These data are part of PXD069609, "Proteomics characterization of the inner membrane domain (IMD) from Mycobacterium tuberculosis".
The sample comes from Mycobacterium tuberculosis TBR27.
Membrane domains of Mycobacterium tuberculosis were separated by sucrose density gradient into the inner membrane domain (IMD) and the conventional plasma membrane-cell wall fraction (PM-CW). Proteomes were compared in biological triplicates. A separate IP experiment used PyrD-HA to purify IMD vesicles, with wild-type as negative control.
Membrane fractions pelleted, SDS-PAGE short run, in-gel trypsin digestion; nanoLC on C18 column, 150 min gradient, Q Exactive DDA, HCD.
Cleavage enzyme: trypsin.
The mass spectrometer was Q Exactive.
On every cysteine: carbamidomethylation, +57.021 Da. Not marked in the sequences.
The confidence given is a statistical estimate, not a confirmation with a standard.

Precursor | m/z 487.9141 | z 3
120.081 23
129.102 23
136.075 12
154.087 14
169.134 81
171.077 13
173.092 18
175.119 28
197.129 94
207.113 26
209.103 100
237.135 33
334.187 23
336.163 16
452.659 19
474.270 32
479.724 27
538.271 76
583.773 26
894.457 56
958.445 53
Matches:
- VPVHAPGEHPM[Oxidation]FK, probability 90%
Elemental formula: C67H100N18O17S
Bond coverage: 4 of 12
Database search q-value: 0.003
From protein: Ribonuclease E (rne, P71905)
Position in protein: 801-813
Neutral mass: 1460.720 Da
Interpreted peaks: imm(F) at 120.081; y1-18 at 129.102; a2 at 169.134; b2 at 197.129; int(HA) at 209.103; int(VH) at 237.135; int(PVH) at 334.187; y4-64 at 474.270; y8(2+) at 479.724; y4 at 538.271; y10(2+) at 583.773; y8-64 at 894.457; y8 at 958.445